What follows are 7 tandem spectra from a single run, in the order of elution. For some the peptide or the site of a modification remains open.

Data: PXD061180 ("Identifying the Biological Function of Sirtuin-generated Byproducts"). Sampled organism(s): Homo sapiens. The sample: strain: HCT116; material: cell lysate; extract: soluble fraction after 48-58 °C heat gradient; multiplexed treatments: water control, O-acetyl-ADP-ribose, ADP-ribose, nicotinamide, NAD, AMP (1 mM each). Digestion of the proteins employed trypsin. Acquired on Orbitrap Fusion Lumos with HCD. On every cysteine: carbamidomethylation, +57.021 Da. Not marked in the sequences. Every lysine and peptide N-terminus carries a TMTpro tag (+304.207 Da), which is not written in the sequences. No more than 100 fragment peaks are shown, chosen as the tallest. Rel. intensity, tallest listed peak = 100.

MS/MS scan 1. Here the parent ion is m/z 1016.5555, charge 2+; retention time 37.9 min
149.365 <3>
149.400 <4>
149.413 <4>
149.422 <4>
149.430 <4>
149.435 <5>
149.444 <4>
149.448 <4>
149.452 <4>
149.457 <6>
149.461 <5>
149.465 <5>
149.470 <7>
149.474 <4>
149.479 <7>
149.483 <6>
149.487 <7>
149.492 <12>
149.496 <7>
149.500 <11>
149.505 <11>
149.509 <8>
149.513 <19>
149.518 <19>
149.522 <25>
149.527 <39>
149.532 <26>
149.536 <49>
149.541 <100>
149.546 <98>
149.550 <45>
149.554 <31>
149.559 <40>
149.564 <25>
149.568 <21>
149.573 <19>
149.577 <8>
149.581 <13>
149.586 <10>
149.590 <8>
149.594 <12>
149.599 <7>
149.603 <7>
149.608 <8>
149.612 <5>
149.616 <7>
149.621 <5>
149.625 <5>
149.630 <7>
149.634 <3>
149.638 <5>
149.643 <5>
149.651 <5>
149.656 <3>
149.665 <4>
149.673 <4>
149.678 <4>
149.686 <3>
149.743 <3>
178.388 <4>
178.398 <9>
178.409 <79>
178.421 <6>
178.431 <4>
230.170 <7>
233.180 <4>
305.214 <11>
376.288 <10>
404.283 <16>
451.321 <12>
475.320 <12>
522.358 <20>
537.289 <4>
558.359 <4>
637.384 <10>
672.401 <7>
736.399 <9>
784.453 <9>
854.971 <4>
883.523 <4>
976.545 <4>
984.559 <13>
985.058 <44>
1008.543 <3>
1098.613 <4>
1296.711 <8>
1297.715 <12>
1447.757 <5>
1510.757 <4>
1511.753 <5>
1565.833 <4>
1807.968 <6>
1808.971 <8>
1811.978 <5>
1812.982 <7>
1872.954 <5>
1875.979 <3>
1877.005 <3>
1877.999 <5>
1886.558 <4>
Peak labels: 451.321 y1 | 522.358 y2 | 637.384 y3 | 784.453 y4 | 883.523 y5 | 1098.613 y7 | 1296.711 y9 | 404.283 b1 | 475.320 b2 | 736.399 b4 | 1510.757 b11 | 558.359 b3-CH4SO | 672.401 b4-CH4SO | 376.288 a1 | 984.559 p-CH4SO²⁺ | 305.214 whole tag | 1297.715 y9 iso1 | 1511.753 b11 iso1
Candidate: VAM(ox)NPTNTVFDAK
Estimated confidence: fairly confident
Not ruled out: nothing close
Modified residues: oxidation on M3
Error: +0.4 ppm
Backbone bonds with an ion: 9 of 12
Protein: Heat shock cognate 71 kDa protein (HSPA8, P11142)
Species: Homo sapiens
Measured neutral mass: 2031.096 Da

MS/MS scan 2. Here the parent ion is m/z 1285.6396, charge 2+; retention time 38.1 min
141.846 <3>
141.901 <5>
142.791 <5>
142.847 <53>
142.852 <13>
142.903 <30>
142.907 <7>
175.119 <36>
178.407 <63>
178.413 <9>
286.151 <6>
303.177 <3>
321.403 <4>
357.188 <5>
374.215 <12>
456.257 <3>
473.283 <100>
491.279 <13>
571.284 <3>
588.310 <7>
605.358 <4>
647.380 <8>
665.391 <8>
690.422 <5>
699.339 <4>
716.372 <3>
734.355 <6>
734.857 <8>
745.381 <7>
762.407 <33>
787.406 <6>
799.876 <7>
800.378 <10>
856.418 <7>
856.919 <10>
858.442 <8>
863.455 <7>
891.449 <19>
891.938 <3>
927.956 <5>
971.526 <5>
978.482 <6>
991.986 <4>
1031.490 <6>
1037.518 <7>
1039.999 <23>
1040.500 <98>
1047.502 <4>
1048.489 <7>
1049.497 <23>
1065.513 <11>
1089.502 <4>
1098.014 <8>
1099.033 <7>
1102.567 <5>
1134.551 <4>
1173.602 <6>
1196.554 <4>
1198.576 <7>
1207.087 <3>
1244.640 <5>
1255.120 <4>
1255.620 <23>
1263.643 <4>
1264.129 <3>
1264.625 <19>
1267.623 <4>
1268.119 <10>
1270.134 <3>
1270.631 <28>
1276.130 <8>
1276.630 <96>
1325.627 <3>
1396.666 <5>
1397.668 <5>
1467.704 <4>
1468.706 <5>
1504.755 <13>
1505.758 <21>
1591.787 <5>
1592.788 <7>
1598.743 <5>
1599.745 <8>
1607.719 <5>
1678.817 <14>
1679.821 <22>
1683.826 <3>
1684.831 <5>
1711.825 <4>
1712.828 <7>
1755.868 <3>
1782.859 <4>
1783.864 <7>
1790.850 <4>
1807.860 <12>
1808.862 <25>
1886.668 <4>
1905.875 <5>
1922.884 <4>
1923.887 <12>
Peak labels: 175.119 y1 | 303.177 y2 | 374.215 y3 | 473.283 y4 | 588.310 y5 | 716.372 y6 | 787.406 y7 | 858.442 y8 | 971.526 y9 | 1102.567 y10 | 1173.602 y11 | 1244.640 y12 | 1504.755 y14 | 1591.787 y15 | 1678.817 y16 | 1807.860 y17 | 1922.884 y18 | 1039.999 y19²⁺ | 491.279 b2 | 647.380 b3 | 762.407 b4 | 891.449 b5 | 978.482 b6 | 1065.513 b7 | 1325.627 b9 | 1396.666 b10 | 1467.704 b11 | 734.355 b11²⁺ | 1598.743 b12 | 799.876 b12²⁺ | 1711.825 b13 | 856.418 b13²⁺ | 1782.859 b14 | 891.938 b14²⁺ | 286.151 y2-NH3 | 357.188 y3-NH3 | 456.257 y4-NH3 | 571.284 y5-NH3 | 699.339 y6-NH3 | 1790.850 y17-NH3 | 1905.875 y18-NH3 | 1031.490 y19-NH3²⁺ | 745.381 b4-NH3 | 1047.502 b7-H2O | 1048.489 b7-NH3 | 863.455 a5 | 1037.518 a7 | 1683.826 a13 | 1276.130 p-H2O²⁺ | 1276.630 p-NH3²⁺ | 734.857 b11²⁺ iso1 | 800.378 b12²⁺ iso1 | 856.919 b13²⁺ iso1 | 1040.500 y19²⁺ iso1 | 1049.497 b7-NH3 iso1 | 1397.668 b10 iso1 | 1468.706 b11 iso1 | 1505.758 y14 iso1 | 1592.788 y15 iso1 | 1599.745 b12 iso1 | 1679.821 y16 iso1 | 1684.831 a13 iso1 | 1712.828 b13 iso1 | 1783.864 b14 iso1 | 1808.862 y17 iso1 | 1923.887 y18 iso1
Candidate: ADRDESSPYAAMLAAQDVAQR via the M+1 peak
Estimated confidence: confident
Not ruled out: nothing close
Modified residues: only the fixed ones
Backbone bonds with an ion: 18 of 20
Protein: Small ribosomal subunit protein uS11 (RPS14, P62263)
Species: Homo sapiens
Measured neutral mass: 2569.265 Da (M+1 peak)

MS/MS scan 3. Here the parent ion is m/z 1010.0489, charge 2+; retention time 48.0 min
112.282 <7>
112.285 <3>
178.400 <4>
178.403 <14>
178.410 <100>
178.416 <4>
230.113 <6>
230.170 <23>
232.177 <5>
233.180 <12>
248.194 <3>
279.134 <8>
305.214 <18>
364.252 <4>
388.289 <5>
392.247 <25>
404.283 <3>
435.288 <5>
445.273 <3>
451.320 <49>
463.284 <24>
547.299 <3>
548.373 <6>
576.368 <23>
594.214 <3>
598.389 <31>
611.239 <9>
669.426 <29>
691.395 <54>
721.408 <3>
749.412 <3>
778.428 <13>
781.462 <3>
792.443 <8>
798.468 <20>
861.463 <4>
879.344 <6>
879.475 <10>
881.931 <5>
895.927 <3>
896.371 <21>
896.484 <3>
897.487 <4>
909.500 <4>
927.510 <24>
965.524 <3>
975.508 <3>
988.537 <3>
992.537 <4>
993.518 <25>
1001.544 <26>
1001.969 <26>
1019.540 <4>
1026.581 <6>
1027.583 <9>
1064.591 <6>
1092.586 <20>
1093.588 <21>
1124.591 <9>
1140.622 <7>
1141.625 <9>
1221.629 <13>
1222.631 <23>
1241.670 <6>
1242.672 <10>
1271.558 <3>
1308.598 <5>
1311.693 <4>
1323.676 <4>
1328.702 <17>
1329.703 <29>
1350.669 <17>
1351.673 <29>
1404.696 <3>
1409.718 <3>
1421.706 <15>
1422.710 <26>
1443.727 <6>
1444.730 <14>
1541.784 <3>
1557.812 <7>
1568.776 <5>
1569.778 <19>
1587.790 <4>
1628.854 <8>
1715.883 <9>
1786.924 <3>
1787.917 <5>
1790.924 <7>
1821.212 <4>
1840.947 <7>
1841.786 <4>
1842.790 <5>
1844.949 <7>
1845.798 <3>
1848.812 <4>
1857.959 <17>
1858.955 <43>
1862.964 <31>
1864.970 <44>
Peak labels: 451.320 y1 | 598.389 y2 | 669.426 y3 | 798.468 y4 | 927.510 y5 | 1026.581 y6 | 1140.622 y7 | 1241.670 y8 | 1328.702 y9 | 1443.727 y10 | 392.247 b1 | 463.284 b2 | 576.368 b3 | 691.395 b4 | 778.428 b5 | 879.475 b6 | 993.518 b7 | 1092.586 b8 | 1221.629 b9 | 1350.669 b10 | 1421.706 b11 | 1568.776 b12 | 909.500 y5-H2O | 445.273 b2-H2O | 861.463 b6-H2O | 975.508 b7-H2O | 364.252 a1 | 435.288 a2 | 548.373 a3 | 965.524 a7 | 1064.591 a8 | 1001.544 p-NH3²⁺ | 305.214 whole tag | 1093.588 b8 iso1 | 1141.625 y7 iso1
Candidate: SALDSTNVEEAFK
Estimated confidence: confident
Not ruled out: nothing close
Modified residues: only the fixed ones
Error: +0.8 ppm
Backbone bonds with an ion: 12 of 12
Protein: Ras-related protein Rab-11B (RAB11B, Q15907)
Species: Homo sapiens
Measured neutral mass: 2018.083 Da

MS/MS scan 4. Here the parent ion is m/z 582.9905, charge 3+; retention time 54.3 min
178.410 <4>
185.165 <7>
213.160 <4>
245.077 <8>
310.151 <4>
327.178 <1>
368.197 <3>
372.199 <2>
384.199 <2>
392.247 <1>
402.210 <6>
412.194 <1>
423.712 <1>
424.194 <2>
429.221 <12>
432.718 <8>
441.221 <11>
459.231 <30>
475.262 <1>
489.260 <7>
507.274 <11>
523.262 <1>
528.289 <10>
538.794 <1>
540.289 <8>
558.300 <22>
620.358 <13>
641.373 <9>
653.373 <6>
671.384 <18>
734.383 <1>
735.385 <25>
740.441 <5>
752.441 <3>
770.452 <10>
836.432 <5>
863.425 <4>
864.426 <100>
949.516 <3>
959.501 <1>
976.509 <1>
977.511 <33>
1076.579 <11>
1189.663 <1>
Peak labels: 402.210 y4 | 459.231 y5 | 558.300 y6 | 671.384 y7 | 770.452 y8 | 392.247 b1 | 507.274 b2 | 620.358 b3 | 735.385 b4 | 864.426 b5 | 977.511 b6 | 1076.579 b7 | 1189.663 b8 | 327.178 y3-H2O | 384.199 y4-H2O | 441.221 y5-H2O | 540.289 y6-H2O | 653.373 y7-H2O | 752.441 y8-H2O | 489.260 b2-H2O | 959.501 b6-H2O | 836.432 a5 | 949.516 a6 | 185.165 internal IV-CO | 213.160 internal IV | 245.077 internal DE
Candidate: SDIDEIVLVGGST(-h2o)R
Estimated confidence: tentative
Not ruled out: SDIDEIVLVGGS(-h2o)TR (doubtful)
Localization is not certain.
Protein: Endoplasmic reticulum chaperone BiP (HSPA5, P11021)
Species: Homo sapiens
Measured neutral mass: 1745.950 Da

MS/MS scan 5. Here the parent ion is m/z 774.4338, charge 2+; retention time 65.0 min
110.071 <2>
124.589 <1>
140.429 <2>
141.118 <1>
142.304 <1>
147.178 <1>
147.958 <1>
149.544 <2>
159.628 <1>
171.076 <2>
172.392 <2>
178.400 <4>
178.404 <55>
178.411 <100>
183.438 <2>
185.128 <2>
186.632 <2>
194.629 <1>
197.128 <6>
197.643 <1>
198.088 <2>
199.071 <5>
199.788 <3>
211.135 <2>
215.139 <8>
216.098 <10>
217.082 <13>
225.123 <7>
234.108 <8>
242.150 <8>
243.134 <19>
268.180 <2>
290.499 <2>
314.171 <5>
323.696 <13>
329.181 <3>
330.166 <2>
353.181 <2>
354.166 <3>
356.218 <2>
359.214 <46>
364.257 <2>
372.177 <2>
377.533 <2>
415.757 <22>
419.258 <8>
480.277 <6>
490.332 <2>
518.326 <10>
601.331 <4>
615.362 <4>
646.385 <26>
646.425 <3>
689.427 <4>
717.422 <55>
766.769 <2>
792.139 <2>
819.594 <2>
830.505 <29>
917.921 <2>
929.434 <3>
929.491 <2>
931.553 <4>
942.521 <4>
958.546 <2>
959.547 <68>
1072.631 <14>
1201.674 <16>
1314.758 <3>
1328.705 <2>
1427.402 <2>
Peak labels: 234.108 y2 | 419.258 b1 | 518.326 b2 | 646.385 b3 | 717.422 b4 | 830.505 b5 | 959.547 b6 | 1072.631 b7 | 1201.674 b8 | 1314.758 b9 | 216.098 y2-H2O | 217.082 y2-NH3 | 329.181 y3-H2O | 330.166 y3-NH3 | 942.521 b6-NH3 | 490.332 a2 | 689.427 a4 | 931.553 a6 | 185.128 internal AL | 215.139 internal LE-CO | 225.123 internal LE-H2O | 242.150 internal LQ | 243.134 internal LE | 314.171 internal ALE | 354.166 internal EIE-H2O | 356.218 internal LEI | 372.177 internal EIE
Candidate: NVQALEIELQS
Estimated confidence: confident
Not ruled out: nothing close
Modified residues: only the fixed ones
Error: +0.2 ppm
Backbone bonds with an ion: 9 of 10
Protein: Keratin, type I cytoskeletal 10 (KRT10, P13645)
Species: Homo sapiens
Measured neutral mass: 1546.853 Da

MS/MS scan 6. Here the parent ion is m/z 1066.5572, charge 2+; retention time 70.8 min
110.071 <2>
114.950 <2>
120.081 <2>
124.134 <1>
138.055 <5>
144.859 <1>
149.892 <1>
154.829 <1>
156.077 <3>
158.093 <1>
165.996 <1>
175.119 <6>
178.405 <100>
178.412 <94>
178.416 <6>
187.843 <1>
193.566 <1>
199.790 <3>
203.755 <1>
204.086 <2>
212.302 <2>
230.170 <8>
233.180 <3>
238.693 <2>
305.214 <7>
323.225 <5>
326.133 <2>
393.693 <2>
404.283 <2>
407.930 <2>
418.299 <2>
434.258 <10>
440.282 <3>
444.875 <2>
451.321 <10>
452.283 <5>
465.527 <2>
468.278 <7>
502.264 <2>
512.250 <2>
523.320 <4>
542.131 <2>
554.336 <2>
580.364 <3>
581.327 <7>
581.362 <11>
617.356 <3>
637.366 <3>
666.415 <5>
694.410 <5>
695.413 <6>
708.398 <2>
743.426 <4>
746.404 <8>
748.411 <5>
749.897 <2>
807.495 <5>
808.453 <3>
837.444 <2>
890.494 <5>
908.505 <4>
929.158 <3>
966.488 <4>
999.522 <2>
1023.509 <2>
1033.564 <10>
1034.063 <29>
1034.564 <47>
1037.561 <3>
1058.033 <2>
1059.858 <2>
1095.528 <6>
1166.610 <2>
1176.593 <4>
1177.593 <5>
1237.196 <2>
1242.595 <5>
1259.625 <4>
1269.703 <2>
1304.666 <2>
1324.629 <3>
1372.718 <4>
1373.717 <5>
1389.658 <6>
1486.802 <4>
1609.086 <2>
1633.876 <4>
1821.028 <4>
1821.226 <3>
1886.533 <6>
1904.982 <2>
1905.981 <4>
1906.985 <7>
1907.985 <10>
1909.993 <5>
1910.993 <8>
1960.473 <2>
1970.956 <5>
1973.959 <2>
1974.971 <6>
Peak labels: 451.321 y1 | 580.364 y2 | 743.426 y3 | 890.494 y4 | 1037.561 y5 | 1166.610 y6 | 452.283 b1 | 523.320 b2 | 637.366 b3 | 708.398 b4 | 837.444 b5 | 966.488 b6 | 1095.528 b7 | 1242.595 b8 | 1389.658 b9 | 1058.033 p-NH3²⁺ | 120.081 imm(F) | 305.214 whole tag
Candidate: FANAEEEFFYEK
Estimated confidence: fairly confident
Not ruled out: nothing close
Modified residues: only the fixed ones
Error: +11.2 ppm
Backbone bonds with an ion: 11 of 11
Protein: BRCA2 and CDKN1A-interacting protein (BCCIP, Q9P287)
Species: Homo sapiens
Measured neutral mass: 2131.100 Da

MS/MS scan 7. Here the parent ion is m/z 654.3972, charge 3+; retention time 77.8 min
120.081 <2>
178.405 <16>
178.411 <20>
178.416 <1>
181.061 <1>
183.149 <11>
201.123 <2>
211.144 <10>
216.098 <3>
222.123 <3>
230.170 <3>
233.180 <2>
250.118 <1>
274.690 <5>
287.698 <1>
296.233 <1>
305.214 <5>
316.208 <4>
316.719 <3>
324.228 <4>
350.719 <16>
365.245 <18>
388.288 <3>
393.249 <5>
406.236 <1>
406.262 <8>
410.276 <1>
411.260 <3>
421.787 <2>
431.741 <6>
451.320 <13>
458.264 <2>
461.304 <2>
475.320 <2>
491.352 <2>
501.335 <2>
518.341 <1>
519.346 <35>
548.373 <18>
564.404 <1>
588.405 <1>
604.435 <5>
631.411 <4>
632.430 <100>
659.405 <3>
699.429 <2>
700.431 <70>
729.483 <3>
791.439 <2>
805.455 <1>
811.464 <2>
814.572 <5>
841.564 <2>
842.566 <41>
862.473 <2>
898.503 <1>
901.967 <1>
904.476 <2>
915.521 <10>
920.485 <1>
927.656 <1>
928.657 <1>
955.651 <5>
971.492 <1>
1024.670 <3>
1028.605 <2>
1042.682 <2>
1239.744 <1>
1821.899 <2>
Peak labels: 451.320 y1 | 548.373 y2 | 274.690 y2²⁺ | 631.411 y3 | 316.208 y3²⁺ | 791.439 y4 | 406.262 b1 | 519.346 b2 | 632.430 b3 | 729.483 b4 | 842.566 b5 | 955.651 b6 | 1042.682 b7 | 501.335 b2-H2O | 1024.670 b7-H2O | 491.352 a2 | 604.435 a3 | 814.572 a5 | 927.656 a6 | 183.149 internal IP-CO | 201.123 internal IS | 211.144 internal IP | 216.098 internal SQ | 324.228 internal IIP | 411.260 internal PLIS | 305.214 whole tag | 928.657 a6 iso1
Candidate: TIIPLISQCT(-h2o)PK
Estimated confidence: fairly confident
Not ruled out: nothing close
Modified residues: dehydration on T10
Error: +1.1 ppm
Backbone bonds with an ion: 11 of 11
Protein: Malate dehydrogenase, mitochondrial (MDH2, P40926)
Species: Homo sapiens
Measured neutral mass: 1960.170 Da